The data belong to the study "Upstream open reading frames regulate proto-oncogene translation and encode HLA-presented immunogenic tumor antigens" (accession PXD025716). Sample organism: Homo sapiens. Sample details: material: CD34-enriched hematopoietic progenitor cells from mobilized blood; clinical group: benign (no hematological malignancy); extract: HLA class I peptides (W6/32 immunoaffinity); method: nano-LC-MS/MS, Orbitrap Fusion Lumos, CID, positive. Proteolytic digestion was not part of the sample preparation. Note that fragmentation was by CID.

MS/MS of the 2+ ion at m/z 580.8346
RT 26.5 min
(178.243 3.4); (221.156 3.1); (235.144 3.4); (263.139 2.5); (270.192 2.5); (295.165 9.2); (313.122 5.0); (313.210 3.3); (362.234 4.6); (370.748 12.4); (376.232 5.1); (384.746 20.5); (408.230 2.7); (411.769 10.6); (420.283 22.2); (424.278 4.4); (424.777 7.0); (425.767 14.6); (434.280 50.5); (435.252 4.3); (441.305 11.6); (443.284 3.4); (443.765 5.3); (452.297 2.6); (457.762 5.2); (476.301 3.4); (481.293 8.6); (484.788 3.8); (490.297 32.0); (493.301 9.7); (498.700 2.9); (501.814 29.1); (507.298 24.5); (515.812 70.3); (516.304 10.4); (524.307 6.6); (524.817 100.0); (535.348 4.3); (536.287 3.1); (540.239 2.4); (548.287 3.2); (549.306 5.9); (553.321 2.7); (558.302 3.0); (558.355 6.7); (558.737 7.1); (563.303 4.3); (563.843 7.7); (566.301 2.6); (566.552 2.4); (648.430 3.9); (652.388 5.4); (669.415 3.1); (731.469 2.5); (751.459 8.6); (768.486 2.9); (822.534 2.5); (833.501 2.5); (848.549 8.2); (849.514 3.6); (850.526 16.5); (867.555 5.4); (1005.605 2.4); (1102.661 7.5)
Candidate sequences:
- LRHKLTVMY	good, 90%
Matched intensity: 11%; Bond coverage: 5 of 8; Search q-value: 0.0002; Source protein: E3 ubiquitin/ISG15 ligase TRIM25 (TRIM25, Q14258); Organism: Homo sapiens; Neutral mass: 1159.655 Da; Order taken from the database: L1-R2, H3-K4, T6-V7
Fragment matches:
313.122  y2
270.192  b2
535.348  b4
648.430  b5
848.549  b7
424.777  b7++
490.297  b8++
731.469  b6-H2O
481.293  b8-H2O++
Looks chimeric with: RRKEVVVYL (2+), giving y2 295.165, b2 313.210, b3 441.305, y4 493.301, b5 669.415, b6 768.486, y7 849.514, b7 867.555, y8 1005.605